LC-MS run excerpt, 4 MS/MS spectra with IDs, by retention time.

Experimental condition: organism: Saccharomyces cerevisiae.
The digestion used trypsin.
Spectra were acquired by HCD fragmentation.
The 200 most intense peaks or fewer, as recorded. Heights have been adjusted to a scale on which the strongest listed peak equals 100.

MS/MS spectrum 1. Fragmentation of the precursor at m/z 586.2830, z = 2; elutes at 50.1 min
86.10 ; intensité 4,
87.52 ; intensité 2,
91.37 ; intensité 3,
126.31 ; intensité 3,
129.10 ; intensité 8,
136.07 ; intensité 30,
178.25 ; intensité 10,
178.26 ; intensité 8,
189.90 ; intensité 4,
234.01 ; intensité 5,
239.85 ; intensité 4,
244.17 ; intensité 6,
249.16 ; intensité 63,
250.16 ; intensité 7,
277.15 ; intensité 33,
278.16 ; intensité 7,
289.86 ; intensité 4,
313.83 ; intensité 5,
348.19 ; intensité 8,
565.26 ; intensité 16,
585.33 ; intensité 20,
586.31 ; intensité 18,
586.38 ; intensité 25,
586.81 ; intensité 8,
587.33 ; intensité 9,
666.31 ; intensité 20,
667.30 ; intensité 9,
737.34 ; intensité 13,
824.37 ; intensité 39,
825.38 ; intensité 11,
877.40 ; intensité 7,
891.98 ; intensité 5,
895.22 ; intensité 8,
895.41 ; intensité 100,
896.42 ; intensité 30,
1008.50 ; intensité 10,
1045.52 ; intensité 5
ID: YLASATSESSR
ID confidence: very high, 99%
Competing matches: none
What each peak is:
565.26	y5+
666.31	y6+
737.34	y7+
824.37	y8+
895.41	y9+
1008.50	y10+
277.15	b2+
348.19	b3+
877.40	y9-H2O+
249.16	a2+
86.10	L/I immonium
136.07	Y immonium
250.16	a2+ isotope
278.16	b2+ isotope
667.30	y6+ isotope
825.38	y8+ isotope
896.42	y9+ isotope

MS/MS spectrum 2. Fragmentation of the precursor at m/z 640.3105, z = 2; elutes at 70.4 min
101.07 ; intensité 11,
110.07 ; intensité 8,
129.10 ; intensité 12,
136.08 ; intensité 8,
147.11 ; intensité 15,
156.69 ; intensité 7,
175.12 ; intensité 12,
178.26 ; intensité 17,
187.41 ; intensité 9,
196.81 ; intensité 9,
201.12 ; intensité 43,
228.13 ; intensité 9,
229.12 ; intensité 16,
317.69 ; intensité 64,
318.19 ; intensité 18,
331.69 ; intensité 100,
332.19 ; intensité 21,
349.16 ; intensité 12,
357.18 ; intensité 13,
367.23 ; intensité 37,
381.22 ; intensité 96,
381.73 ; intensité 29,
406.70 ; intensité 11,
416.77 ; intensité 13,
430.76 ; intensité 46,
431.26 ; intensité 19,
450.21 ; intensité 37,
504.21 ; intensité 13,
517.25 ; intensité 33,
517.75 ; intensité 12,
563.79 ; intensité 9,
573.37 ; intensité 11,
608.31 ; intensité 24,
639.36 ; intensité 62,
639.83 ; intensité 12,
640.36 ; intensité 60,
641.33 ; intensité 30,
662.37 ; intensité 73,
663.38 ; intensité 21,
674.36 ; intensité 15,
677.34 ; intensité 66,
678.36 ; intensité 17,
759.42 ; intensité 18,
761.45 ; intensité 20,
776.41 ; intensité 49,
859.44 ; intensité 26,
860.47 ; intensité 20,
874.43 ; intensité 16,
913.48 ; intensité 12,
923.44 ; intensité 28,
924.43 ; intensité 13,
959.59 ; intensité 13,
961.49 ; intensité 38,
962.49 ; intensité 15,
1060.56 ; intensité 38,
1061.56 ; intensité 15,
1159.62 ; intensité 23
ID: DLQM[+15.9949]VNITC[+71.0371]R
ID confidence: high, 90%
Competing matches: none
What each peak is:
175.12	y1+
349.16	y2+
450.21	y3+
677.34	y5+
776.41	y6+
923.44	y7+
229.12	b2+
357.18	b3+
504.21	b4+
859.44	y7-CH4SO+
517.25	y8-H2O++
201.12	a2+
101.07	Q immonium
517.75	y8-H2O++ isotope

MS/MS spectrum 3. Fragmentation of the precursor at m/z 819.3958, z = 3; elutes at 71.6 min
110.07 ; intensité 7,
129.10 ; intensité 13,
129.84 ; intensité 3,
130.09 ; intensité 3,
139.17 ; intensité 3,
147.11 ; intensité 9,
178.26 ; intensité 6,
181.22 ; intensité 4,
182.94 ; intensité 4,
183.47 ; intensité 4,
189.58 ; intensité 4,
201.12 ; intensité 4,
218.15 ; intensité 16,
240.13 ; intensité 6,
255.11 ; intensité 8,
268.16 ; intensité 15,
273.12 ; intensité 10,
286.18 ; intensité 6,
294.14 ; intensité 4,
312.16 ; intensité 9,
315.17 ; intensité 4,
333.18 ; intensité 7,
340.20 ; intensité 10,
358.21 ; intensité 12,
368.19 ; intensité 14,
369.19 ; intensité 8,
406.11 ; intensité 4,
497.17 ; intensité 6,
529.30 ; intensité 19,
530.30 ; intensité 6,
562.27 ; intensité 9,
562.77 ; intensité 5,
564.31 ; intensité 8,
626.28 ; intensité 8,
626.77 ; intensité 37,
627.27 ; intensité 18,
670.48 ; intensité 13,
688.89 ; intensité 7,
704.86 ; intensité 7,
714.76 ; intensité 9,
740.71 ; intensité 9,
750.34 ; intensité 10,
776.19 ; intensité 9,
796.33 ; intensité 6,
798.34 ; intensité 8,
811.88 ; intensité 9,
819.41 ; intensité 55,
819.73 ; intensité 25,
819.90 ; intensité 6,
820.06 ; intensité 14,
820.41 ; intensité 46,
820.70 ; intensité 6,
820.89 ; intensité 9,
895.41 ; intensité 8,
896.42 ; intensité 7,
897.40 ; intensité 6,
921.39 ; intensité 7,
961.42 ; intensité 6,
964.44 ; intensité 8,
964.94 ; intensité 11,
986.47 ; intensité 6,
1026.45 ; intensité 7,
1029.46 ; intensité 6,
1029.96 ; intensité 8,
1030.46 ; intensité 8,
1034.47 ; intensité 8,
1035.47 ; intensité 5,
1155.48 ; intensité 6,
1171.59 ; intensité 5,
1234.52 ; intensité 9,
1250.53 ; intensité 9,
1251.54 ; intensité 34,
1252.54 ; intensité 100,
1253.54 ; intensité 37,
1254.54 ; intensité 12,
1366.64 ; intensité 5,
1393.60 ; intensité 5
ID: ATLIHEDDFYKHDNEVPVDAK
ID confidence: high, 90%
Competing matches: none
What each peak is:
147.11	y1+
218.15	y2+
333.18	y3+
529.30	y5+
986.47	y9+
562.27	y10++
1029.46	y17++
286.18	b3+
895.41	b8+
964.44	b16++
129.10	y1-H2O+
130.09	y1-NH3+
201.12	y2-NH3+
315.17	y3-H2O+
268.16	b3-H2O+
312.16	internal PVD
110.07	H immonium
530.30	y5+ isotope
562.77	y10++ isotope
896.42	b8+ isotope
964.94	b16++ isotope
1029.96	y17++ isotope
1030.46	y17++ 2nd isotope

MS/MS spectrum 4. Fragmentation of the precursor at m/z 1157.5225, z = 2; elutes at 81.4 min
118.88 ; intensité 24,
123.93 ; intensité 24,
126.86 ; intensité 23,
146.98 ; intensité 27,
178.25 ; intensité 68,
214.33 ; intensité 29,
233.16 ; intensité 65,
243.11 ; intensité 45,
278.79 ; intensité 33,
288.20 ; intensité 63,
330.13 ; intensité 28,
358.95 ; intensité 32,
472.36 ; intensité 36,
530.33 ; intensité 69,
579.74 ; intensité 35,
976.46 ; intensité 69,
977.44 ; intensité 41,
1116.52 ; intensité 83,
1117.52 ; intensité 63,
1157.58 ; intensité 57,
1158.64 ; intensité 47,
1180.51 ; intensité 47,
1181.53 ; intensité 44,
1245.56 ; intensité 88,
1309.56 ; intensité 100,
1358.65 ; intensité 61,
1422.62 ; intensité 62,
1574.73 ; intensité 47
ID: FIQNC[+71.0371]SQIEGM[+15.9949]SEDDIELR
ID confidence: high, 90%
Competing matches: none
What each peak is:
288.20	y2+
530.33	y4+
976.46	y8+
1180.51	y10+
1309.56	y11+
1245.56	y11-CH4SO+
1358.65	y12-CH4SO+
1116.52	b9-H2O+
233.16	a2+
243.11	internal QN
1117.52	b9-H2O+ isotope
1181.53	y10+ isotope